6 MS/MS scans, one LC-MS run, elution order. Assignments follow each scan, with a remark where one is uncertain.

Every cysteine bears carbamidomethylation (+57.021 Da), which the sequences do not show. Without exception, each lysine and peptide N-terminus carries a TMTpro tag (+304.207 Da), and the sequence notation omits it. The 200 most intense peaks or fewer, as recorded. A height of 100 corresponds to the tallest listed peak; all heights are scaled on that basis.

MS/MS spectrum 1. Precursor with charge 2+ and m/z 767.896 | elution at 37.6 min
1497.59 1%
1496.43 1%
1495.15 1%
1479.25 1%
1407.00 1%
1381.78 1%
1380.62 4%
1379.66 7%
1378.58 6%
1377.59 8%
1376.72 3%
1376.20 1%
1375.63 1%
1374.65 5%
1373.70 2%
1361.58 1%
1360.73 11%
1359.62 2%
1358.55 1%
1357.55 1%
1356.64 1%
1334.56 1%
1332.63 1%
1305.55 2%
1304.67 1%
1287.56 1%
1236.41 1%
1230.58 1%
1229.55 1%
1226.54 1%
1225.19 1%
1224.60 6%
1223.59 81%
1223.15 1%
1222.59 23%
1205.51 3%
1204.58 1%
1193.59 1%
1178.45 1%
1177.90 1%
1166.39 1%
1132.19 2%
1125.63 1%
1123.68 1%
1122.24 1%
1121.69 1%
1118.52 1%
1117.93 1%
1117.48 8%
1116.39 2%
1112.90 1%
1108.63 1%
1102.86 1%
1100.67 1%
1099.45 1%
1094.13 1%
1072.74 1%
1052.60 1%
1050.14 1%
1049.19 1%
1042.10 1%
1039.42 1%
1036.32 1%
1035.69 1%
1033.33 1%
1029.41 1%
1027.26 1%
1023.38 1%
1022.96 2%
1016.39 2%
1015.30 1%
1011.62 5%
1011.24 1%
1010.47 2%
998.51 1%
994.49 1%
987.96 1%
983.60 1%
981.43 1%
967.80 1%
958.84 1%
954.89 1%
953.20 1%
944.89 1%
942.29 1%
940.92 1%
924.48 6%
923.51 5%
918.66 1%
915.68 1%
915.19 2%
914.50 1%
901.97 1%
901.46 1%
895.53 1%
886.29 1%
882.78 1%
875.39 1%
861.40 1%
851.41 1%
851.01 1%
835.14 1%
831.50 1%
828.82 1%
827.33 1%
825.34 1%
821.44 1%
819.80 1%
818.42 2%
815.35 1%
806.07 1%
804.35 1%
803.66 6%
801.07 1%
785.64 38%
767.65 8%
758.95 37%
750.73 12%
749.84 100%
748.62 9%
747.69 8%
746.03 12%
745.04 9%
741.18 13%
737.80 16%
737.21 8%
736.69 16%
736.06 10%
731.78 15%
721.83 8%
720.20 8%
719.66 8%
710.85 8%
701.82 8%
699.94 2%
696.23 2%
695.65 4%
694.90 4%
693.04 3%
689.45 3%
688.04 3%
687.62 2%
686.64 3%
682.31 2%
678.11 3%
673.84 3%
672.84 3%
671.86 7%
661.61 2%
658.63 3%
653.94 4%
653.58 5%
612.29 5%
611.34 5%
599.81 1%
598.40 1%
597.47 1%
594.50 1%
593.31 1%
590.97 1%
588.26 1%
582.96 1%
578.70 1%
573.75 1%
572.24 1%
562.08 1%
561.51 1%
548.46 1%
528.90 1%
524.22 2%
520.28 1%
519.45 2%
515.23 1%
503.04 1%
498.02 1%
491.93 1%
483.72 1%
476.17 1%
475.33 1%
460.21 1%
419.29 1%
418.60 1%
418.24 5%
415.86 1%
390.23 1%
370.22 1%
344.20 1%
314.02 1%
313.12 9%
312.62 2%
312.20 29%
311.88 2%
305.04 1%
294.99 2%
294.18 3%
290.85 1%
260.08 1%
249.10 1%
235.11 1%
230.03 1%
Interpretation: LTTSSESPDHR with an M+1 precursor (prob. 85%)
Stretches of unproven order: T3-E6, P8-D9
Fragment matches:
- y2-18, 294.18
- y2, 312.20
- b1, 418.24
- b2, 519.45
- b2+i, 520.28
- y4, 524.22
- y5, 611.34
- b4-18, 689.45
- b6, 923.51
- y10, 1116.39
- b9, 1222.59
- b10, 1359.62

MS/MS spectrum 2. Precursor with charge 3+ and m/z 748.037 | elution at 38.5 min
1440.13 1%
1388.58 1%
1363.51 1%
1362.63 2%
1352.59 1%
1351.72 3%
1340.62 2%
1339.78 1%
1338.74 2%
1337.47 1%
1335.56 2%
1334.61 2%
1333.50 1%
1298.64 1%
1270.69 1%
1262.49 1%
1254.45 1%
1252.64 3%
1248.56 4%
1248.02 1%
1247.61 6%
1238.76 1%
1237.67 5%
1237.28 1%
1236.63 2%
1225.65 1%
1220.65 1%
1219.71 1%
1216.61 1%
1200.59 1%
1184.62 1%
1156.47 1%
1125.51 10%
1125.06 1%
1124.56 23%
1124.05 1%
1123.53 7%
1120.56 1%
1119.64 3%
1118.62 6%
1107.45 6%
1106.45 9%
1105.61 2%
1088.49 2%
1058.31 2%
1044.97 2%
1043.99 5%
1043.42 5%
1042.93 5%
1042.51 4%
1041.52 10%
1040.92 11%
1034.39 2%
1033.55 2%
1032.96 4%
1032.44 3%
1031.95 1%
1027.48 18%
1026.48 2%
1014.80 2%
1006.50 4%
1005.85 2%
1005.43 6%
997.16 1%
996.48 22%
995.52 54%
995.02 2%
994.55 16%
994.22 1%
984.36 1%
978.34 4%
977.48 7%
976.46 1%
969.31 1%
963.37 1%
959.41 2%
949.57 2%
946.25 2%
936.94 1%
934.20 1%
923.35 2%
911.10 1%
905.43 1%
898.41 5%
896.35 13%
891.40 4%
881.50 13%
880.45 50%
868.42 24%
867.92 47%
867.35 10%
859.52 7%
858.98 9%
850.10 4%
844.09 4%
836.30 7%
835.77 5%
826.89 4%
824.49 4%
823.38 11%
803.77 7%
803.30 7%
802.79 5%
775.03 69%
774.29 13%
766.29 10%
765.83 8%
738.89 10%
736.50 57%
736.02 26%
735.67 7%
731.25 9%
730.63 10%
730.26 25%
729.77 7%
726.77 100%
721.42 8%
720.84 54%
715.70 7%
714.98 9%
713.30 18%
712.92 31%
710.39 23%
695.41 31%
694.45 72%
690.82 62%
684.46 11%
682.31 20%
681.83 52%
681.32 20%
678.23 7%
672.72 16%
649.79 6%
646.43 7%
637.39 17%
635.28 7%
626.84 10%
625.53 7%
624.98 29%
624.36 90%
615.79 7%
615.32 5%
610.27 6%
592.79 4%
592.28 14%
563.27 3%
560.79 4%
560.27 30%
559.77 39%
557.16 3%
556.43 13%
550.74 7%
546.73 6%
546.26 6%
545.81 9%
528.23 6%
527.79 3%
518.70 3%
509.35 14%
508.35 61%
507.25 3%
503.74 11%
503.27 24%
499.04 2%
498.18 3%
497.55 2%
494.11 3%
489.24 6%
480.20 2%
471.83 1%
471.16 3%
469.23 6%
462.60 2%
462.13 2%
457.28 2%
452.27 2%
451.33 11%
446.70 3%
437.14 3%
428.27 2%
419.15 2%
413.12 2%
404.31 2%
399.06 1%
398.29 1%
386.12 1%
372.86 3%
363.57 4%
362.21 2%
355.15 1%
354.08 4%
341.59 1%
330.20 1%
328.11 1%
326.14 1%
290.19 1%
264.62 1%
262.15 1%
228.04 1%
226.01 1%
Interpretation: GGHSTM(ox)NLEN(deam)GEGEGK (prob. 98%)
Species: Streptomyces formicae; Stretches of unproven order: G2-H3, S4-M6
Fragment matches:
- b1, 362.21
- y1, 451.33
- y1+i, 452.27
- b7^2, 503.27
- y2, 508.35
- y2+i, 509.35
- b3, 556.43
- b8^2, 559.77
- b9^2, 624.36
- y3, 637.39
- b10^2, 681.83
- y4, 694.45
- y4+i, 695.41
- b11^2, 710.39
- b12^2, 775.03
- y5, 823.38
- y5+i, 824.49
- y13^2, 844.09
- b14-18^2, 858.98
- b14^2, 867.92
- y6, 880.45
- y6+i, 881.50
- b6, 891.40
- b15^2, 896.35
- y7, 995.52
- y7+i, 996.48
- b7, 1005.43
- b8, 1118.62
- b8+i, 1119.64
- y8, 1124.56
- y9, 1237.67
- y9+i, 1238.76
- b9, 1247.61
- y10, 1351.72
- y10+i, 1352.59

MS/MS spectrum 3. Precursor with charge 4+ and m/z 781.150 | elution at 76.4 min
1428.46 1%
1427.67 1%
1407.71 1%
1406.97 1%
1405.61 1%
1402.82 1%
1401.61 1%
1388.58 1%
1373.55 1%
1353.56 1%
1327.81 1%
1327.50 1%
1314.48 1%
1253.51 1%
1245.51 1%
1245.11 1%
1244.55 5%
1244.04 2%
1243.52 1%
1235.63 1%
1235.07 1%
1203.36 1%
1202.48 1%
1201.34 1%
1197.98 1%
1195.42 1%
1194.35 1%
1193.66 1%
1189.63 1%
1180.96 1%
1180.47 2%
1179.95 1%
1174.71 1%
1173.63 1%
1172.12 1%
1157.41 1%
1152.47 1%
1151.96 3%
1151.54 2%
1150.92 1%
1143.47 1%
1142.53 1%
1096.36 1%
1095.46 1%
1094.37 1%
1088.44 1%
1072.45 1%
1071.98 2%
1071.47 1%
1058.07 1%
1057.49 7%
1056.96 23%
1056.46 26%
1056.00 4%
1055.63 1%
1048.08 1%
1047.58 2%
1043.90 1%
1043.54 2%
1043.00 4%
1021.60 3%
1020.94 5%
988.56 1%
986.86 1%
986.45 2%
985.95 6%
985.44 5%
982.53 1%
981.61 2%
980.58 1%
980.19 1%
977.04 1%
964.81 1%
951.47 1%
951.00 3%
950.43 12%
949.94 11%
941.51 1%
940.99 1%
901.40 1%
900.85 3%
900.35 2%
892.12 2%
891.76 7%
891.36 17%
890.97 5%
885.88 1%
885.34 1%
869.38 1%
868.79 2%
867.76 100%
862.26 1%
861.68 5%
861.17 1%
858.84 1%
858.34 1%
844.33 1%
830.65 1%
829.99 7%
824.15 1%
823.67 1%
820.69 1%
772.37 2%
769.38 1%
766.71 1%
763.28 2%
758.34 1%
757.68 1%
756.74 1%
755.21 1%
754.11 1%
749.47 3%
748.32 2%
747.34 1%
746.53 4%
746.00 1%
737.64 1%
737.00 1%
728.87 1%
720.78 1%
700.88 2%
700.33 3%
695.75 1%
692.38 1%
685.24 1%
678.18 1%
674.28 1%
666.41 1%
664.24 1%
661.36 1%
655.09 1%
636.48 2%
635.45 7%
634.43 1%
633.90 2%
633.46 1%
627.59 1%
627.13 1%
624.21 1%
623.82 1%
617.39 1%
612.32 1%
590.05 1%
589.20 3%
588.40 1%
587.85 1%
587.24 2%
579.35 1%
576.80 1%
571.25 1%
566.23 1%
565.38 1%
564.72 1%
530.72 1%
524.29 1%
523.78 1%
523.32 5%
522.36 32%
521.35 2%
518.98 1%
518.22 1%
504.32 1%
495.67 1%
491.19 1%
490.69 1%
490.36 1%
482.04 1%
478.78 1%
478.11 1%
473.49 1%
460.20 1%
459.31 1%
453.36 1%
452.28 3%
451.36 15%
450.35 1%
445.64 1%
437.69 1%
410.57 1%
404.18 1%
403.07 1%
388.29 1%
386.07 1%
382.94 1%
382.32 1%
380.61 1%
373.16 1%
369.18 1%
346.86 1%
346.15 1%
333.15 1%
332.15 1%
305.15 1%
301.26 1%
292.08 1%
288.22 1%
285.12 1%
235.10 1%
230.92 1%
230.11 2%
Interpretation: QEVFDHIPEN(deam)GDLVADGCGQLAK (prob. 70%) / Q(deam)EVFDHIPENGDLVADGCGQLAK (prob. 30%)
Same sequence; the site is what is uncertain.
Species: Streptomyces formicae
Fragment matches (first sequence):
- y1, 451.36
- y1+i, 452.28
- y2, 522.36
- y2+i, 523.32
- b7^2, 587.24
- y3, 635.45
- y3+i, 636.48
- b9^2, 700.33
- y4-17, 746.53
- y4-17+i, 747.34
- b21^3, 867.76
- b13-18^2 or y22-18^3, 891.36
- b13^2, 900.35
- b14^2, 950.43
- b15^2, 985.44
- b16^2, 1043.00
- b20^2, 1244.04

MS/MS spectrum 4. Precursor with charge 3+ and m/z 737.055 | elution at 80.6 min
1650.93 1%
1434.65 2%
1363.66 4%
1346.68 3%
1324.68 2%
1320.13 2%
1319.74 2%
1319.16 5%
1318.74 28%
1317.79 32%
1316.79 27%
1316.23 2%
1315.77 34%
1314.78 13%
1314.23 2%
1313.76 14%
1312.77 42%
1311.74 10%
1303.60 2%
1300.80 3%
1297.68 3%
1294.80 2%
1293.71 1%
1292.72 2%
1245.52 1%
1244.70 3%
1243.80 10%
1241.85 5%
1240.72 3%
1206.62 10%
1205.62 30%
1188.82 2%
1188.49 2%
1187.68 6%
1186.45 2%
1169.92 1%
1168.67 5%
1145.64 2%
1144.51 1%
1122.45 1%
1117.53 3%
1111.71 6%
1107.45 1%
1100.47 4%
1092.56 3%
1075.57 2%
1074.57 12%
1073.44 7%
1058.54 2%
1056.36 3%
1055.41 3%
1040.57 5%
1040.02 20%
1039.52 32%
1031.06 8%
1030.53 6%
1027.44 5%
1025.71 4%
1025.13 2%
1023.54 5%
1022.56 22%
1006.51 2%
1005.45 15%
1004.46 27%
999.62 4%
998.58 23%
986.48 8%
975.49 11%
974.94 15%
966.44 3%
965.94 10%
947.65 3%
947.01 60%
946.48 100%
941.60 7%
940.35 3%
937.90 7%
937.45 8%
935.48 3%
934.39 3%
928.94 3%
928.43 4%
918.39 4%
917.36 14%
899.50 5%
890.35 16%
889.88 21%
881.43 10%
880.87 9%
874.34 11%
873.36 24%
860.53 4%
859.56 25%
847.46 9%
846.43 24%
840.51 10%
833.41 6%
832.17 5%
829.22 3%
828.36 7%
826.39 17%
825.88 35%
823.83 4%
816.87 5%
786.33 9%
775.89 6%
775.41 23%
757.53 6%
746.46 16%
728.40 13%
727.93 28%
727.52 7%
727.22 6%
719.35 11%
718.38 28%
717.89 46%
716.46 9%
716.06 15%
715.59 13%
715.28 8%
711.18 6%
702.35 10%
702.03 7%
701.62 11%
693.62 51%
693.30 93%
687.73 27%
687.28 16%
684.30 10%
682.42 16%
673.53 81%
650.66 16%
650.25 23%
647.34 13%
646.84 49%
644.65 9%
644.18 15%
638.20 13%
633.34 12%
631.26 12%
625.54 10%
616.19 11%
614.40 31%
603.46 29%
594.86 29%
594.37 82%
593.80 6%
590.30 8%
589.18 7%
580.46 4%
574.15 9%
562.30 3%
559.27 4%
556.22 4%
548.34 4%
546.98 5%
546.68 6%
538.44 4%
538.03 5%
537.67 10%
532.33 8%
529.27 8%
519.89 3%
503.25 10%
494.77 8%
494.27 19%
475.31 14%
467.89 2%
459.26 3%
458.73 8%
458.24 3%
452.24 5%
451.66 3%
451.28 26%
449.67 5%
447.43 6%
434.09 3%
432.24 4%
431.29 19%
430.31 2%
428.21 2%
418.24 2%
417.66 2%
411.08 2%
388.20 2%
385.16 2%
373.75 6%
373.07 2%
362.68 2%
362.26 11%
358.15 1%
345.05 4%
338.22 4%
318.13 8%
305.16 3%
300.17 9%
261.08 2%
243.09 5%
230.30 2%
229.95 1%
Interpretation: EQIASTASISAADTQIGEL (prob. 90%)
Stretches of unproven order: E1-Q2, I3-A4, A7-S8, D13-T14
Fragment matches:
- y2-18, 243.09
- y2, 261.08
- y3-18, 300.17
- y3, 318.13
- y4, 431.29
- y4+i, 432.24
- y5, 559.27
- b2, 562.30
- b9-18^2, 594.37
- b9^2, 603.46
- b10^2, 646.84
- b11-18^2, 673.53
- b11^2, 682.42
- b12^2, 717.89
- b4-18, 728.40
- b4, 746.46
- y7, 775.41
- b14^2, 825.88
- y8-18, 828.36
- y8-18+i, 829.22
- b5, 833.41
- y8, 846.43
- y8+i, 847.46
- b15^2, 889.88
- y9, 917.36
- y9+i, 918.39
- b6, 934.39
- b16^2, 946.48
- b17^2, 974.94
- y10, 1004.46
- b18^2, 1039.52
- b8-18, 1074.57
- b8-18+i, 1075.57
- b8, 1092.56
- y11, 1117.53
- b9, 1205.62
- b9+i, 1206.62
- b10, 1292.72
- b10+i, 1293.71
- b11, 1363.66
- b12, 1434.65
- b14, 1650.93

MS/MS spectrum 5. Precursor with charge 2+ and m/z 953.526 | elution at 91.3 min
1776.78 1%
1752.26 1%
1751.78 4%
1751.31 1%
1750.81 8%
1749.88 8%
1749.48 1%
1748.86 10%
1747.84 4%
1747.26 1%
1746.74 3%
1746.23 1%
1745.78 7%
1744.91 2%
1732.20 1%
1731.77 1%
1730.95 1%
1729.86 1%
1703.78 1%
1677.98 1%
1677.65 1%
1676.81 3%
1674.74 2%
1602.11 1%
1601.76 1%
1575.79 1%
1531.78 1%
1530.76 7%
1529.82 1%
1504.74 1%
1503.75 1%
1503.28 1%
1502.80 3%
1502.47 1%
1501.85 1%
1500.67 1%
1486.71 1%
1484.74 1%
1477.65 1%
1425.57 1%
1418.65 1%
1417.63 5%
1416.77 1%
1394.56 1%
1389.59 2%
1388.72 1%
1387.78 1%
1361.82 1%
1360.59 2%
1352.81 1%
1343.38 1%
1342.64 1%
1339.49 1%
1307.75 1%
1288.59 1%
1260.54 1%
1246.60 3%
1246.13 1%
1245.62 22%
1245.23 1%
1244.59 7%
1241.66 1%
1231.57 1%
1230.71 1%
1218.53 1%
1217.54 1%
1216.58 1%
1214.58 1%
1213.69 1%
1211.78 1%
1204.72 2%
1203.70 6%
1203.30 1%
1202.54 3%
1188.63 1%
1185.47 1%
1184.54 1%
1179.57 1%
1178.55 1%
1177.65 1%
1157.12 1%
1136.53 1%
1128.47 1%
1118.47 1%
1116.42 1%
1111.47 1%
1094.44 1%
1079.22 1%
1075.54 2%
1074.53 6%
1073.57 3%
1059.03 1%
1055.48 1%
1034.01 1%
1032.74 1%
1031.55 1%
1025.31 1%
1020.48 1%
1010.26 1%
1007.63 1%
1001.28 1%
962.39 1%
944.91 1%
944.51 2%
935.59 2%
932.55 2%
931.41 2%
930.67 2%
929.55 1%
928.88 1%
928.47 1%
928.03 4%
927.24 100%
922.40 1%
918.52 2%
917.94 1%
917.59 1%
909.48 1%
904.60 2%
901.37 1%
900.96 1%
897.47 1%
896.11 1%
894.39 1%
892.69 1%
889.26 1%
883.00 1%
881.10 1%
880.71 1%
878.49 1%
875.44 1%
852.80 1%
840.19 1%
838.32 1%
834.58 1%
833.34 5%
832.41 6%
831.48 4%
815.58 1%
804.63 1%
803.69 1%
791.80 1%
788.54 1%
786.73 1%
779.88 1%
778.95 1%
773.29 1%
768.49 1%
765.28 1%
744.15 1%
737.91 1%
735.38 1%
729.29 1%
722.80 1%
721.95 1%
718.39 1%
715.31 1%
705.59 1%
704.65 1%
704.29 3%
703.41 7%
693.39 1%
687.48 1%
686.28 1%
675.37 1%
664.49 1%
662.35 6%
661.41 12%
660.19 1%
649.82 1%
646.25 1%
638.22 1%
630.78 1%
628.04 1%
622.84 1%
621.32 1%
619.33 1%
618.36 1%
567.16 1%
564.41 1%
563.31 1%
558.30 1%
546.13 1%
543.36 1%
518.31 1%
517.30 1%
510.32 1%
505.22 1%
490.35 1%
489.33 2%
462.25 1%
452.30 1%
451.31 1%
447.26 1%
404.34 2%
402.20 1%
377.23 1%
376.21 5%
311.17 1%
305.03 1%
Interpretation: ALGDGLLEEGPFAVGR with an M+1 precursor (prob. 90%)
Species: Streptomyces formicae; Stretches of unproven order: L2-D4, G5-L6, L7-E8, G10-R16
Fragment matches:
- b1, 376.21
- b1+i, 377.23
- b4, 661.41
- b4+i, 662.35
- y7, 703.41
- y7+i, 704.29
- b6, 831.48
- y8, 832.41
- b8, 1073.57
- y10, 1074.53
- y10+i, 1075.54
- b9, 1202.54
- y12, 1244.59

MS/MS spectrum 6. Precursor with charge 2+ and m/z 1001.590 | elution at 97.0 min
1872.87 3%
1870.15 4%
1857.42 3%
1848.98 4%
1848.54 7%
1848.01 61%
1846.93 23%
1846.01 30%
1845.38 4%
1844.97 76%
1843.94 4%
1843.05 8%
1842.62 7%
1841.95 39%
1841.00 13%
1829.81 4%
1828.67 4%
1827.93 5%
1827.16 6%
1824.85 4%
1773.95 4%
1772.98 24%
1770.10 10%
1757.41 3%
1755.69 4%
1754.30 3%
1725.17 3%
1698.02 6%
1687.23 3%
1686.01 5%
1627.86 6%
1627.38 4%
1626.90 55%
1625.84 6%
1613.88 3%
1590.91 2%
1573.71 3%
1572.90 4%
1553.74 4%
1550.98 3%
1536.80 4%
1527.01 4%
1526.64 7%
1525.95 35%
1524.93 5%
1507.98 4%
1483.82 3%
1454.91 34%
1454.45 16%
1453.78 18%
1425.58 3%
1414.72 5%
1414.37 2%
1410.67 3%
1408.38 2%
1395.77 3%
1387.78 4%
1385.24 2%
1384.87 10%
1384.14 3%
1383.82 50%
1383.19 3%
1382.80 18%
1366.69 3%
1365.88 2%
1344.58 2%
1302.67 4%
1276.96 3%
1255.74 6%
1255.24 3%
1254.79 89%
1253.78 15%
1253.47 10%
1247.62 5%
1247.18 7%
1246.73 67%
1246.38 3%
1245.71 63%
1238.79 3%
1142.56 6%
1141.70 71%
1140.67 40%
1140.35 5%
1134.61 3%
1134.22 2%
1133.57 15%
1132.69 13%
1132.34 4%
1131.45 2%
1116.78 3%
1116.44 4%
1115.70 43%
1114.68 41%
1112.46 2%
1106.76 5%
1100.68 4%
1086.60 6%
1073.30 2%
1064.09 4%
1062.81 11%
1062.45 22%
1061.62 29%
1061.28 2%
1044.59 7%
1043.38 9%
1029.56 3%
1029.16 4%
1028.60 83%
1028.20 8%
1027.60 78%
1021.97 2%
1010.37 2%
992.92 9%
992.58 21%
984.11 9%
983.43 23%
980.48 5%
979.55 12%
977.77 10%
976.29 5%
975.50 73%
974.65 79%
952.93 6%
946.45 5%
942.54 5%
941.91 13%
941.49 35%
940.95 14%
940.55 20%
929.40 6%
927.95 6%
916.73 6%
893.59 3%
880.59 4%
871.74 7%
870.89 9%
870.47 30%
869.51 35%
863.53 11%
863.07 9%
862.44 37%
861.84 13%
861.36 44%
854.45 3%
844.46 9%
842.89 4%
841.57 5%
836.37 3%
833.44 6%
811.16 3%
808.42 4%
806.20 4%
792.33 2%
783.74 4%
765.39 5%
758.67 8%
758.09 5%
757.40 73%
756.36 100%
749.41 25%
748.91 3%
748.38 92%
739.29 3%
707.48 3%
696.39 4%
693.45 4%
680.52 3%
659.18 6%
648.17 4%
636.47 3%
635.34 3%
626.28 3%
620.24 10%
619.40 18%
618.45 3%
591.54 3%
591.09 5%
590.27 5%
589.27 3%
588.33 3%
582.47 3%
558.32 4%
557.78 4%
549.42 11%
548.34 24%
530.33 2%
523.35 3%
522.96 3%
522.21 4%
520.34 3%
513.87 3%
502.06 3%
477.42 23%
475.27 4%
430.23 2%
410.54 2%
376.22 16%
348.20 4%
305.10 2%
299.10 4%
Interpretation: ATAAELLSALPASALAAR with an M+1 precursor (prob. 99%)
Species: Streptomyces formicae; Stretches of unproven order: P11-A12, S13-A14, L15-R18
Fragment matches:
- a1, 348.20
- b1, 376.22
- y4, 430.23
- b2, 477.42
- a3, 520.34
- b3-18, 530.33
- b3, 548.34
- b3+i, 549.42
- y6, 588.33
- b4, 619.40
- b5, 748.38
- y8, 756.36
- a6, 833.44
- b6-17, 844.46
- b6, 861.36
- y9, 869.51
- y10, 940.55
- b7, 974.65
- y11, 1027.60
- b8, 1061.62
- b8+i, 1062.45
- b9-18, 1114.68
- b9, 1132.69
- y12, 1140.67
- b10, 1245.71
- y13, 1253.78
- y14, 1382.80
- b12-18, 1395.77
- y15, 1453.78
- y16, 1524.93
- y17, 1625.84

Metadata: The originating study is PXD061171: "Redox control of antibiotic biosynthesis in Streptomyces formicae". The sample comes from Streptomyces formicae. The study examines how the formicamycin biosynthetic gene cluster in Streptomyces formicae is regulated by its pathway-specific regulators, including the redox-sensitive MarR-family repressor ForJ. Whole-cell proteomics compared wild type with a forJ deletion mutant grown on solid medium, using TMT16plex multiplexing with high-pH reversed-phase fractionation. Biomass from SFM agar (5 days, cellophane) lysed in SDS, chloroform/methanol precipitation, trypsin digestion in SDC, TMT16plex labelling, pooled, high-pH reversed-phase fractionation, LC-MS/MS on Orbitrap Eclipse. The sample: material: whole-cell biomass; medium: SFM agar; time: 5 days growth. Proteolysis: trypsin. For these measurements the instrument was Orbitrap Eclipse and fragmentation was done by CID. Fragment m/z values are accurate only to about 0.5.